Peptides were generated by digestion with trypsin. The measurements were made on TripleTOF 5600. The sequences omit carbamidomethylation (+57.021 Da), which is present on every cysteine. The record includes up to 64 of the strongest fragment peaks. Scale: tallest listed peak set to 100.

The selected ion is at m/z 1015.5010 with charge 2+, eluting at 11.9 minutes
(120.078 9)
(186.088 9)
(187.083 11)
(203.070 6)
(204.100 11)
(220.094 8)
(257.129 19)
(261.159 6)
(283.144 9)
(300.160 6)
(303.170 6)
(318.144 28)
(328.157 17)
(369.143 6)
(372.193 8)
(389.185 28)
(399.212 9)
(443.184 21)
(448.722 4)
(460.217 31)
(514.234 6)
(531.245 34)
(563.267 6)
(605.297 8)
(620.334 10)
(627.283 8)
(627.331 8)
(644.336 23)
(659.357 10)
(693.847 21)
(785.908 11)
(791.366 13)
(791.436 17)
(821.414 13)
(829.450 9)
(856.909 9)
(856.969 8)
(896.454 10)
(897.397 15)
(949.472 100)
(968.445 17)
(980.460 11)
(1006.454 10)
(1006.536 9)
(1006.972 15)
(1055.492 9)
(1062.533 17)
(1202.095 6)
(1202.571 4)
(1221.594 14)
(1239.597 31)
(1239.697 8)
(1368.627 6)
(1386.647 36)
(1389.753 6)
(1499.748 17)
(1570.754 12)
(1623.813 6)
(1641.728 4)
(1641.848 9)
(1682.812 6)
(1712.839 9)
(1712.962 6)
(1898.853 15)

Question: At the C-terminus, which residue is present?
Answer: N, asparagine.

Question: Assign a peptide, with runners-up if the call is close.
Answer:
1) ALYGGTGNYASALFLAAANAN: 99%

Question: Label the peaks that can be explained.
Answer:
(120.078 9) immonium F
(186.088 9) y2-H2O
(187.083 11) unassigned
(203.070 6) unassigned
(204.100 11) y2
(220.094 8) unassigned
(257.129 19) unassigned
(261.159 6) internal LF
(283.144 9) unassigned
(300.160 6) unassigned
(303.170 6) unassigned
(318.144 28) y3
(328.157 17) unassigned
(369.143 6) unassigned
(372.193 8) unassigned
(389.185 28) y4
(399.212 9) unassigned
(443.184 21) y5-NH3
(448.722 4) unassigned
(460.217 31) y5
(514.234 6) y6-NH3
(531.245 34) y6
(563.267 6) unassigned
(605.297 8) unassigned
(620.334 10) unassigned
(627.283 8) unassigned
(627.331 8) unassigned
(644.336 23) y7
(659.357 10) unassigned
(693.847 21) unassigned
(785.908 11) unassigned
(791.366 13) unassigned
(791.436 17) unassigned
(821.414 13) unassigned
(829.450 9) unassigned
(856.909 9) unassigned
(856.969 8) unassigned
(896.454 10) unassigned
(897.397 15) b9
(949.472 100) unassigned
(968.445 17) b10
(980.460 11) unassigned
(1006.454 10) unassigned
(1006.536 9) unassigned
(1006.972 15) precursor-NH3++
(1055.492 9) b11
(1062.533 17) unassigned
(1202.095 6) unassigned
(1202.571 4) unassigned
(1221.594 14) b13-H2O
(1239.597 31) b13
(1239.697 8) unassigned
(1368.627 6) unassigned
(1386.647 36) b14
(1389.753 6) unassigned
(1499.748 17) b15
(1570.754 12) unassigned
(1623.813 6) b17-H2O
(1641.728 4) unassigned
(1641.848 9) b17
(1682.812 6) y18
(1712.839 9) b18
(1712.962 6) unassigned
(1898.853 15) unassigned